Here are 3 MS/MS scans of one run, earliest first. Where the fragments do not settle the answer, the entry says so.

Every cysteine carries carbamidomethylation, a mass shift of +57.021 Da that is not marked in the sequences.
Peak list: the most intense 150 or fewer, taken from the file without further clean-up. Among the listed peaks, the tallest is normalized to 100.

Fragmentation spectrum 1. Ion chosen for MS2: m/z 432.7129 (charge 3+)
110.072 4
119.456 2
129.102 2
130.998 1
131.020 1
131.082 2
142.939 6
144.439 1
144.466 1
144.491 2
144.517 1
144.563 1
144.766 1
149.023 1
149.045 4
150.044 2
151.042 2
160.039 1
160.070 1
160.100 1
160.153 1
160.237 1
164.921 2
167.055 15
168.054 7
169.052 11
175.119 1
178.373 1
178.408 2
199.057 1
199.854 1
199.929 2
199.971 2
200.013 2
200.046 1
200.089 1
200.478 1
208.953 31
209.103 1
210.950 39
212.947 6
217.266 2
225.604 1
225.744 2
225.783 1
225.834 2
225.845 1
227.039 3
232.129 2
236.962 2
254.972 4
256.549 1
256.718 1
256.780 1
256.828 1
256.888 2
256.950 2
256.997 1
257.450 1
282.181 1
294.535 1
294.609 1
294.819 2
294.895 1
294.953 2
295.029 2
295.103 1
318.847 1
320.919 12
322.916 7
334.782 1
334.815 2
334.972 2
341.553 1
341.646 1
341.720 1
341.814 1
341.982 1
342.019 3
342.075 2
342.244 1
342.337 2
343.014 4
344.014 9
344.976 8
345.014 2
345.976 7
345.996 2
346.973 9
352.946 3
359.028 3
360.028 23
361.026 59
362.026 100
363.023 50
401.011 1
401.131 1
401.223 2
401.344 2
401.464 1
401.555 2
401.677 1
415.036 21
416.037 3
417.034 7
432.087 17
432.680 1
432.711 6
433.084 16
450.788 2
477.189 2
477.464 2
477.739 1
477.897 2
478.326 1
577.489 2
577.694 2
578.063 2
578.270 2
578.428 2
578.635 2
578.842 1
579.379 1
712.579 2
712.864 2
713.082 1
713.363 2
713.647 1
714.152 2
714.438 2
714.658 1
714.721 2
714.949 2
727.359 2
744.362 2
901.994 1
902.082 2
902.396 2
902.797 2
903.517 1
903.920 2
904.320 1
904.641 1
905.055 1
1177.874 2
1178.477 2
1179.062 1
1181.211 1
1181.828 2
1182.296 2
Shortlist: no peptide assigned
Precursor neutral mass: 1295.117 Da

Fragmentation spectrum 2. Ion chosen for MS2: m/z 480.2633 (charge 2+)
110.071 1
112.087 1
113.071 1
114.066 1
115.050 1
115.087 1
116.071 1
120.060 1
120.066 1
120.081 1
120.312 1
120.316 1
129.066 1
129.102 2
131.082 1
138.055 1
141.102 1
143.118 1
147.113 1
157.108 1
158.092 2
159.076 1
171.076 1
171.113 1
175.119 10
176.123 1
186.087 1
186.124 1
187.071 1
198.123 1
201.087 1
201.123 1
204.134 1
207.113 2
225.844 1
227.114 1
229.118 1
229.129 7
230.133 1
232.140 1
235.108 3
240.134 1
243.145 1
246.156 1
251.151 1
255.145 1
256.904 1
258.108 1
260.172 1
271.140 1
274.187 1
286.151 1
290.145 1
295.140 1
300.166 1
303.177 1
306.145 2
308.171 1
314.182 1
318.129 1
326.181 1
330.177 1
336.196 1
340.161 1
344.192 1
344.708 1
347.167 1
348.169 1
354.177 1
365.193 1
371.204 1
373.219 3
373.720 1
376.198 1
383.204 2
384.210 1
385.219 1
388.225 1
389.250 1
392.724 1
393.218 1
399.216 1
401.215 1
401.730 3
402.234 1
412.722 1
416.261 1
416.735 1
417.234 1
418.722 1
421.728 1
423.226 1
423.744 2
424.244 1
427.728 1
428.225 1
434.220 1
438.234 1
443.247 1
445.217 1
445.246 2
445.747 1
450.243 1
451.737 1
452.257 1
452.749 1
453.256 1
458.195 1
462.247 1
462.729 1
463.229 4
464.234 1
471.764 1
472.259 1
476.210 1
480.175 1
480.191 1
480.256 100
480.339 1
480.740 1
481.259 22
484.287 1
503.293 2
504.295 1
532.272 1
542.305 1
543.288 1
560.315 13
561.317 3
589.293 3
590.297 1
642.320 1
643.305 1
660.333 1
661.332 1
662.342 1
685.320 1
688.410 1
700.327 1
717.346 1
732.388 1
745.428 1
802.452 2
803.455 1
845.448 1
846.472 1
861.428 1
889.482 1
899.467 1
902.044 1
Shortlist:
- SLVALGEDR 70%
- something else 30%
Precursor neutral mass: 958.512 Da
Labelled peaks: 175.12: y1, 589.29: y5, 158.09: y1-NH3, 476.21: y4, 590.30: y5 isotope, 660.33: y6, 201.12: b2, 112.09: R-NH3 immonium, 176.12: y1 isotope, 642.32: y6-H2O, 157.11: y1-H2O, 458.20: y4-H2O, 290.15: y2, 643.31: y6-NH3, 661.33: y6 isotope

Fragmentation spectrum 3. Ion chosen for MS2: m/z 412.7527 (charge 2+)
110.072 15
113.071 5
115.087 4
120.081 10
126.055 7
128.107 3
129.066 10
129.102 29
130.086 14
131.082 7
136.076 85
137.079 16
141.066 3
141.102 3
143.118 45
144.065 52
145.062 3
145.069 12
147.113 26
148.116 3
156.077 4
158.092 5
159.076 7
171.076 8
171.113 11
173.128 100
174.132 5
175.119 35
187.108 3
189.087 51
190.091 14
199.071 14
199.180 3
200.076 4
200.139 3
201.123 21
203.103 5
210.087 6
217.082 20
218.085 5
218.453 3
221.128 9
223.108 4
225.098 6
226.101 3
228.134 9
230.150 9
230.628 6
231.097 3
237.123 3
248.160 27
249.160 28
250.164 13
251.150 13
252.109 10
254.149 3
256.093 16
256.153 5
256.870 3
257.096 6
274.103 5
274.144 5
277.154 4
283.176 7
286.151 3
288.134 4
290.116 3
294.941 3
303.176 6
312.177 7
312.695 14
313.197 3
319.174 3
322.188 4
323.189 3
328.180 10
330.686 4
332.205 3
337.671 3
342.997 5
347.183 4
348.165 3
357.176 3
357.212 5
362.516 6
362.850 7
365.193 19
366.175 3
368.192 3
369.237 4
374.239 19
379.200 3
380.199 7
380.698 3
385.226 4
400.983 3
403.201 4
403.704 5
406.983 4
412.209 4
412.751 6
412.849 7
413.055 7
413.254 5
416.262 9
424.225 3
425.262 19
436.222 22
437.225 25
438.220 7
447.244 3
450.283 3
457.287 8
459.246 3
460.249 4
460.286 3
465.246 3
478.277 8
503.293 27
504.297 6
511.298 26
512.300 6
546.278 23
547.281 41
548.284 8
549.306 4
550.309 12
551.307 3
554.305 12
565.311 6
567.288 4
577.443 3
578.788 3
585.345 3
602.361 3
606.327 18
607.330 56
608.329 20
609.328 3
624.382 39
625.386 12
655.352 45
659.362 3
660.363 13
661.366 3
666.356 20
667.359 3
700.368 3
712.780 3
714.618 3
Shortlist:
- SIIHNLK 90%
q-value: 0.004
Precursor neutral mass: 823.491 Da
Labelled peaks: 173.13: a2, 624.38: y5, 129.10: y1-H2O, 511.30: y4, 147.11: y1, 201.12: b2, 365.19: internal-IHN, 374.24: y3, 110.07: H immonium, 130.09: y1-NH3, 312.70: y5²⁺, 625.39: y5 isotope, 478.28: internal-IIHN, 412.75: p²⁺, 512.30: y4 isotope, 565.31: b5, 256.15: y4²⁺, 413.25: p²⁺ isotope, 174.13: a2 isotope, 357.21: y3-NH3, 369.24: y6²⁺, 148.12: y1 isotope, 313.20: y5²⁺ isotope

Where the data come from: The sample comes from Phaffia rhodozyma. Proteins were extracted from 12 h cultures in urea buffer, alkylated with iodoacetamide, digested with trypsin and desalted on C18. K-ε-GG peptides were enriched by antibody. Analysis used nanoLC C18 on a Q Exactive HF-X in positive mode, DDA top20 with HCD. Digest: trypsin. For these measurements the instrument was Q Exactive HF-X and fragmentation was done by HCD.